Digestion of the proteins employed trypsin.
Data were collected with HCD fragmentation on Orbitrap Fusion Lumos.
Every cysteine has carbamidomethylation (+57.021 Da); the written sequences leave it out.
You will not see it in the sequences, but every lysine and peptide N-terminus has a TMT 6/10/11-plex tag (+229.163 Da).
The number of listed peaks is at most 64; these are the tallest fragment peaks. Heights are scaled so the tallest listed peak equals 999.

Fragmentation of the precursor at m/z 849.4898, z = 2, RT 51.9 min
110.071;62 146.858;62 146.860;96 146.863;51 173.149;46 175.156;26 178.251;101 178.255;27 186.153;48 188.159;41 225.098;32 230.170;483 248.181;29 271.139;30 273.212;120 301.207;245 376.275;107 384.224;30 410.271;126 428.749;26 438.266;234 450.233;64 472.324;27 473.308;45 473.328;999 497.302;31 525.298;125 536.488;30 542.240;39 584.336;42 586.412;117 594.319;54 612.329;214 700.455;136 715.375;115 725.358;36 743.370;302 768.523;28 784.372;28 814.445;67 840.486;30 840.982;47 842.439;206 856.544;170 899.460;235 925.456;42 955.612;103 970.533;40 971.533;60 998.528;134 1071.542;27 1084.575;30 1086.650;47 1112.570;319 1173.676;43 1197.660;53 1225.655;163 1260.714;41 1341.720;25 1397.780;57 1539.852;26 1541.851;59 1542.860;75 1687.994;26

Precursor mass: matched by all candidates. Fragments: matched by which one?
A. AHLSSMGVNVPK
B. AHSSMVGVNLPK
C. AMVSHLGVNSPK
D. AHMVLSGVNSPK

Answer: B
The number of matched b and y ions is 7 for A, 21 for B, 6 for C and 7 for D.

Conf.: 99%
Explained peaks: 110.07 -> imm. H | 225.10 -> int HS | 230.17 -> intact tag | 271.14 -> int GVN | 273.21 -> a1 | 301.21 -> b1 | 376.28 -> y1 | 384.22 -> int GVNL | 410.27 -> a2 | 438.27 -> b2 | 450.23 -> b7²⁺ | 473.33 -> y2 | 497.30 -> a3 | 525.30 -> b3 | 584.34 -> a4 | 586.41 -> y3 | 594.32 -> b4-H2O | 612.33 -> b4 | 700.46 -> y4 | 715.38 -> a5 | 725.36 -> b5-H2O | 743.37 -> b5 | 814.45 -> a6 | 840.49 -> precursor-H2O²⁺ | 840.98 -> precursor-NH3²⁺ | 842.44 -> b6 | 856.54 -> y6 | 899.46 -> b7 | 955.61 -> y7 | 970.53 -> a8 | 998.53 -> b8 | 1084.58 -> a9 | 1086.65 -> y8 | 1112.57 -> b9 | 1173.68 -> y9 | 1197.66 -> a10 | 1225.66 -> b10 | 1260.71 -> y10 | 1397.78 -> y11